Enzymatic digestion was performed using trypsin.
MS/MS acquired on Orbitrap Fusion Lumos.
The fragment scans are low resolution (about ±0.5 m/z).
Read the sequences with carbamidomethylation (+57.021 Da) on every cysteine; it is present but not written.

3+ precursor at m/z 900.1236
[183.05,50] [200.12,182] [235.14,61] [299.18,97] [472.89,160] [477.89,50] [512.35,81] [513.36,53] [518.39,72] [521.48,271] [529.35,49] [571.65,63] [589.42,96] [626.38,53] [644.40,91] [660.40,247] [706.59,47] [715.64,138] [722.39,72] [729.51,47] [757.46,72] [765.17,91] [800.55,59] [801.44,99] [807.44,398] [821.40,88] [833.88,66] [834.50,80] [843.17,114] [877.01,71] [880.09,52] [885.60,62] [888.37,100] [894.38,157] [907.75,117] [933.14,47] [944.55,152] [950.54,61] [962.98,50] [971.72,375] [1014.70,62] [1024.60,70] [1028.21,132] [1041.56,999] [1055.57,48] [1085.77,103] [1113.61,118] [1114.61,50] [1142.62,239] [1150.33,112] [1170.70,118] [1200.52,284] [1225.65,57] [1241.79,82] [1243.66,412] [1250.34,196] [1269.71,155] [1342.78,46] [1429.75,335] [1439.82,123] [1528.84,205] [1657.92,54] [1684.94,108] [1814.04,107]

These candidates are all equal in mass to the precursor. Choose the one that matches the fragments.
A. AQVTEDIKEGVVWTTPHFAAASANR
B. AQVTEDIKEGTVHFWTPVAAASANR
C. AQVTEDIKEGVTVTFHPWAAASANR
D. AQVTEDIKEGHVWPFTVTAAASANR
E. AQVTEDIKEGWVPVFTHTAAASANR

A = AQVTEDIKEGVVWTTPHFAAASANR. Matched b and y fragment ions: 36 for A, 21 for B, 24 for C, 21 for D and 22 for E.

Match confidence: 0.99
What each peak is:
mz,ion
183.05,b2-17
200.12,b2
299.18,b3
472.89,y9(2+)
512.35,b5-17 or y10-18(2+)
518.39,y5
521.48,y10(2+)
529.35,b5
589.42,y6
644.40,b6
660.40,y7
706.59,y13-18(2+)
715.64,y13(2+)
729.51,a7
757.46,b7
765.17,y14(2+)
807.44,y8
843.17,y16(2+)
885.60,b8
894.38,precursor-18(3+)
907.75,y17(2+)
944.55,y9
971.72,y18(2+)
1014.70,b9
1024.60,y10-17
1028.21,y19(2+)
1041.56,y10
1055.57,b19(2+)
1085.77,y20(2+)
1142.62,y11
1150.33,y21(2+)
1170.70,b11
1200.52,y22(2+)
1225.65,y12-18
1243.66,y12
1250.34,y23(2+)
1269.71,b12
1429.75,y13
1528.84,y14
1657.92,b15
1684.94,y16
1814.04,y17